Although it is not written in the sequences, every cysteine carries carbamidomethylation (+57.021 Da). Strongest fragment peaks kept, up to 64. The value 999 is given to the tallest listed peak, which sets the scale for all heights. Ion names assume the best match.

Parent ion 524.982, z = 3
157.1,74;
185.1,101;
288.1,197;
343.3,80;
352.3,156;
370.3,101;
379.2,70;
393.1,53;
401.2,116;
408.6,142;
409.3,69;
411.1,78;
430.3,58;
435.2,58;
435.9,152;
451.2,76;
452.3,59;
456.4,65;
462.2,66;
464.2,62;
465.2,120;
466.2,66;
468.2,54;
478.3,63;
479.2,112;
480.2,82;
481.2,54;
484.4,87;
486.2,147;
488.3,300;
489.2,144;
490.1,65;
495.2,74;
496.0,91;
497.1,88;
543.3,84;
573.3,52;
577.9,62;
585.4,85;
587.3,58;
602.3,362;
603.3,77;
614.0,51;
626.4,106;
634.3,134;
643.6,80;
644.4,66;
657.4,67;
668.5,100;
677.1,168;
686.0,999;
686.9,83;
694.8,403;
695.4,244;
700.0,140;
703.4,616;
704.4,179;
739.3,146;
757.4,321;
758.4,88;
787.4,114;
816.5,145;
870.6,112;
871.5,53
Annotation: 288.1 -> y2+ +IR | 401.2 -> y3+ +L | 488.3 -> y4+ +S | 602.3 -> y5+ +N | 703.4 -> y6+ +T | 352.3 -> y6++ | 816.5 -> y7+ +I | 408.6 -> y7++ | 465.2 -> y8++ +L | 694.8 -> y13++ | 185.1 -> b2+ +AI | 430.3 -> b5+ +GST | 757.4 -> b8+ +ITL | 379.2 -> b8++ | 870.6 -> b9+ +I | 435.9 -> b9++ | 486.2 -> b10++ +T | 643.6 -> b13++ +NSL | 700.0 -> b14++ +I | 657.4 -> y12-H2O++ | 686.0 -> y13-H2O++ | 370.3 -> b8-H2O++ | 577.9 -> b12-H2O++ | 634.3 -> b13-H2O++ | 543.3 -> b6+ or b11++ | 603.3 -> y5+ iso1 | 704.4 -> y6+ iso1 | 758.4 -> b8+ iso1 | 871.5 -> b9+ iso1
Candidate: AIGSTITLITNSLIR (prob. 99%)
Mods: none
Formula: C69H125N19O22
Monoisotopic mass: 1571.9247 Da
Source protein: Kinesin (TCDM_02002, V5BN65)
Location: 57-71
Precursor neutral mass: 1571.924 Da

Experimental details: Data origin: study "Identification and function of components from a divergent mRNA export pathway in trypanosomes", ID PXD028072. Organism(s): Trypanosoma cruzi Dm28c. Conditions of this sample: strain: Dm28c; treatment: pull-down bait TcSub2. Proteolysis: trypsin. The spectra were recorded on LTQ Orbitrap XL ETD. Fragment masses are of low resolution, good to about 0.5 m/z.